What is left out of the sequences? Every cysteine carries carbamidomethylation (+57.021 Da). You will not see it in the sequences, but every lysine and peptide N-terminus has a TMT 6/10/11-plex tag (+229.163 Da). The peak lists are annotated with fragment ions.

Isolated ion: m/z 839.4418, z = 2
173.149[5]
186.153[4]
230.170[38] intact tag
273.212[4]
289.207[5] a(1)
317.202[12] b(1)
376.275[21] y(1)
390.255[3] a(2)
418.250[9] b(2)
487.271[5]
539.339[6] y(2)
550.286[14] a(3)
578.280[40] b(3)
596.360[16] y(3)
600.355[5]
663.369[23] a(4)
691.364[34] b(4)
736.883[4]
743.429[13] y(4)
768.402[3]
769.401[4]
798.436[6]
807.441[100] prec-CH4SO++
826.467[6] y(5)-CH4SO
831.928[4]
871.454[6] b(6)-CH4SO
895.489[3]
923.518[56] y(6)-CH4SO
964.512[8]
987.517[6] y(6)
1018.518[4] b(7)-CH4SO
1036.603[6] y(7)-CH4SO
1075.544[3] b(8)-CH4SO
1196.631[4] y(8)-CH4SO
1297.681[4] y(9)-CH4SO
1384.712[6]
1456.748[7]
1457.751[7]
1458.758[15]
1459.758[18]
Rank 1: STCLPM[Oxidation]FGYK (0.99)
Modifications: oxidation on M6; Calculated monoisotopic mass: 1676.8672 Da; Precursor error: +1.1 ppm; Intensity explained: 80%; Bond coverage: 8 of 9; Protein: Integrin beta-3 (Itgb3, Q8R2H2); Taxon: Rattus norvegicus; Measured neutral mass: 1676.869 Da

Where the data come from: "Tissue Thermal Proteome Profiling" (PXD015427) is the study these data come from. Source species: Rattus norvegicus. Thermal proteome profiling is applied to tissues from animals dosed with the histone deacetylase inhibitor panobinostat, and to whole blood, to map proteome-wide thermal stability and organ-specific target and off-target engagement. Samples heated across a temperature range are multiplexed with TMT10 labels, so each run holds several temperature points. Proteins were cut into peptides with trypsin. Acquisition: HCD on Q Exactive.